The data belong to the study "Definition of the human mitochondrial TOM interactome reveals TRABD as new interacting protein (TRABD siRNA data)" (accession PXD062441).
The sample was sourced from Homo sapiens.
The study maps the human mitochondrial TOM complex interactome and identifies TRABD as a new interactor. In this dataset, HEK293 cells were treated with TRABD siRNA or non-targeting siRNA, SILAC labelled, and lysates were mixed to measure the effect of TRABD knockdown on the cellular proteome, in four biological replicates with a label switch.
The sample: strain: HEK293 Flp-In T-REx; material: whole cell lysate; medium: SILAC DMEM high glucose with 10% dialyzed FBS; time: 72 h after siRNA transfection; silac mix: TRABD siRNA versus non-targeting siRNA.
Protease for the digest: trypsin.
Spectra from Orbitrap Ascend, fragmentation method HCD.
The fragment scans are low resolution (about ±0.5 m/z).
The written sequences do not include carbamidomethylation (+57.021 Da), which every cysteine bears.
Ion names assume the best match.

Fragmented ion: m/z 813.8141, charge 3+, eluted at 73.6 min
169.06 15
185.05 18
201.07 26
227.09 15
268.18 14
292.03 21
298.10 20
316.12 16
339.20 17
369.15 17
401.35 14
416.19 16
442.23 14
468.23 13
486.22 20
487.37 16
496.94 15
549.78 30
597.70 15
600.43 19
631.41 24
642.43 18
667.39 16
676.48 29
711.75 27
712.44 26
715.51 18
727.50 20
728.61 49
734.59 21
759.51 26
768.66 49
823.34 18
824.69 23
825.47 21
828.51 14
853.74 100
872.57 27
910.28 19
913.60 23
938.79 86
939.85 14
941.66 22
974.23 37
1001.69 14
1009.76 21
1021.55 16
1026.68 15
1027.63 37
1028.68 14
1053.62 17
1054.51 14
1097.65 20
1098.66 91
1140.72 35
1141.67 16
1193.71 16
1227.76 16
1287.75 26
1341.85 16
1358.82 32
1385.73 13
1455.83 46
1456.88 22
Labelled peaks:
m/z 369.15: y(3)
m/z 468.23: y(4)
m/z 631.41: y(5)
m/z 759.51: y(6)
m/z 872.57: y(7)
m/z 1001.69: y(8)
m/z 1098.66: y(9)
m/z 1227.76: y(10)
m/z 1385.73: y(12)
m/z 727.50: b(7)
m/z 828.51: b(8)
m/z 941.66: b(9)
m/z 1341.85: b(13)
m/z 401.35: b(4)-NH3
m/z 600.43: a(6)
m/z 185.05: y(1) or y(3)++
Best hit: K(+8.01)LAPPLVTLLSAEPELQYVALR(+10.01)
Chance of being right: 99%
Modifications: a heavy SILAC label on K1 and a heavy SILAC label on R22; Molecular formula: C101[13C]12H189N21[15N]6O31; Mass error: -2.6 ppm; Intensity explained: 23%; Bonds covered: 12 of 21; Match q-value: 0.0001; From protein: AP-1 complex subunit beta-1 (AP1B1, Q10567); Location: 283-304; Organism: Homo sapiens